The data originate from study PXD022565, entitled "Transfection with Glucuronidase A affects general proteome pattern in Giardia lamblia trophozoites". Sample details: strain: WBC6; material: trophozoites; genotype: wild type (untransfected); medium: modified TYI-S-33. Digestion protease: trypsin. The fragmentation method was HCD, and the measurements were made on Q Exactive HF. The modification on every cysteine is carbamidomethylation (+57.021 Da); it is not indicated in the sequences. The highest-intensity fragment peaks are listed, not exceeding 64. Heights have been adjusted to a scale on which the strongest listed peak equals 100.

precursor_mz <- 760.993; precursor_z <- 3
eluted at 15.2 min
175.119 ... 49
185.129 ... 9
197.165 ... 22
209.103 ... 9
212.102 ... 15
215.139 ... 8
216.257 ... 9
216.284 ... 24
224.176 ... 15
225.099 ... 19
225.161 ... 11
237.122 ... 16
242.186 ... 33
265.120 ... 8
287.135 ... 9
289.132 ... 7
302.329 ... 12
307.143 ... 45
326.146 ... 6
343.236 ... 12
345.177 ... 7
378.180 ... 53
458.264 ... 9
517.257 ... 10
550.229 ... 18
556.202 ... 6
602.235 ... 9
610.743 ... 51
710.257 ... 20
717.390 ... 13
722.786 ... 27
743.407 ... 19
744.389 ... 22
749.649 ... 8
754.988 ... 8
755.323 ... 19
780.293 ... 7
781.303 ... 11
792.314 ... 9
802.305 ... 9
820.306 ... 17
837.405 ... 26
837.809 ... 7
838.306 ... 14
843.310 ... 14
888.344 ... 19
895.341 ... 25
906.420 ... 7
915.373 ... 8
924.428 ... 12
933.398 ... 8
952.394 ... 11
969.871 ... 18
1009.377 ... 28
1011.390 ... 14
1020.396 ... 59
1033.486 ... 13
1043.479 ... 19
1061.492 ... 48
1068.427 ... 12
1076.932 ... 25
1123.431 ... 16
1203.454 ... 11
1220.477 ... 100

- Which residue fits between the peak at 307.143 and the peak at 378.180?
  For a gap of 71.037, the match is alanine (A), with residue mass 71.037.

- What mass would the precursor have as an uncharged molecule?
  In daltons, 2279.957, from (m/z − 1.00728) × 3.

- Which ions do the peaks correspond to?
  - PN internal, 212.102
- LT internal, 215.139
- b2-H2O, 224.176
- SH internal, 225.099
- b2-NH3, 225.161
- TY-CO internal, 237.122
- b2, 242.186
- TY internal, 265.120
- y2-H2O, 289.132
- y2, 307.143
- PNN internal, 326.146
- b3, 343.236
- y3, 378.180
- y5, 550.229
- y12-NH3++, 602.235
- y12++, 610.743
- y6, 710.257
- y14++, 722.786
- parent-H2O+++, 754.988
- parent-NH3+++, 755.323
- y15++, 780.293
- y7, 781.303
- y8-H2O, 820.306
- b7, 837.405
- y16++, 837.809
- y8, 838.306
- y17++, 888.344
- y9, 895.341
- b8-H2O, 906.420
- b8, 924.428
- b18++, 952.394
- y18++, 969.871
- y10, 1009.377
- y19-H2O++, 1011.390
- y19++, 1020.396
- b9-H2O, 1043.479
- b9, 1061.492
- y20-NH3++, 1068.427
- y20++, 1076.932
- y11, 1123.431
- y12-NH3, 1203.454
- y12, 1220.477

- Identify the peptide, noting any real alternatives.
  KLTYTDDSHPNNGGACGDACK
Certainty: almost certain, 99%

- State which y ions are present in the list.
  y2, y3, y5, y6, y7, y8, y9, y10, y11, y12, y14, y15, y16, y17, y18, y19 and y20.

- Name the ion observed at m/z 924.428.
  You are looking at b8 at m/z 924.428, which corresponds to the first 8 residues (KLTYTDDS), charge 1+.